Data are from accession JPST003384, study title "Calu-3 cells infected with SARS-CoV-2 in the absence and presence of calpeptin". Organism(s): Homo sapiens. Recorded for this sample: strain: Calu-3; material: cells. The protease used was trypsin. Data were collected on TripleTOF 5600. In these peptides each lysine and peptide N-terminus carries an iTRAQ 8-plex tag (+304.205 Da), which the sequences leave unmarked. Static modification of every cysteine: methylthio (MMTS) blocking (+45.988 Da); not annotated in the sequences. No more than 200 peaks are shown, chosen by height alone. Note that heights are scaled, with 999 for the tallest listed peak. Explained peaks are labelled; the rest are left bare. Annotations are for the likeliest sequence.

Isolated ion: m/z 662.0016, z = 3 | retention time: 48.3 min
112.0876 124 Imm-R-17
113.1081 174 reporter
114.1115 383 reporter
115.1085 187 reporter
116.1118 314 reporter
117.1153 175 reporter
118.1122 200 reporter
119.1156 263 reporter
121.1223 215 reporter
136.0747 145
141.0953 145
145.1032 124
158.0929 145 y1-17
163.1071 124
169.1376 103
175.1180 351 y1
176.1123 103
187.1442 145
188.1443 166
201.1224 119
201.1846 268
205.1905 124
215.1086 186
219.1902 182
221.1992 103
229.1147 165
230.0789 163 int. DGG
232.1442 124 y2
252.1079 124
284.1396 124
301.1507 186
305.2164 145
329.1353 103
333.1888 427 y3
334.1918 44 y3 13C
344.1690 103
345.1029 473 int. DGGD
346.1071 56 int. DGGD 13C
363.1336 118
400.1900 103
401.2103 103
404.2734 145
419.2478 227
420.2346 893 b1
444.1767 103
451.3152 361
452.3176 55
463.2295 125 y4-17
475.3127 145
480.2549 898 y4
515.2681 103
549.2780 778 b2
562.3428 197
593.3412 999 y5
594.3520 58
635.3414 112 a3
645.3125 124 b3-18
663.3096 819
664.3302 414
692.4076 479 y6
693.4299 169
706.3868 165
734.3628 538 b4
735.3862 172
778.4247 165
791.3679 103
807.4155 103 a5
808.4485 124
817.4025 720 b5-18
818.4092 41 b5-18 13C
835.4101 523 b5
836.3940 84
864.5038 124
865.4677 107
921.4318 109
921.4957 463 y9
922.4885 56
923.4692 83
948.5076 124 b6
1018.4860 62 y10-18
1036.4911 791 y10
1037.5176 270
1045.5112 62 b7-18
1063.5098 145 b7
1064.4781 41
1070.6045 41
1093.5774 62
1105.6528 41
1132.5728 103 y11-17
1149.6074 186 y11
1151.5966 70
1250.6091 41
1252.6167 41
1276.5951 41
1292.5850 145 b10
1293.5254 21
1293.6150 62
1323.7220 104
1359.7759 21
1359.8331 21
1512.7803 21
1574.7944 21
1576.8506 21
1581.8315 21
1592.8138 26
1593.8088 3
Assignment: DENATLDGGDVLFTGR - 0.99
Molecular formula: C77[13C]7H134N23[15N]O31
Theoretical neutral mass: 1982.9852 Da
Error: -1.1 ppm
Matched intensity: 59%
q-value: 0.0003
Protein: N(G),N(G)-dimethylarginine dimethylaminohydrolase 1 (DDAH1, O94760)
Position in protein: 121-136
Taxon: Homo sapiens
Residues whose order the peaks leave open: N3-A4, G8-D10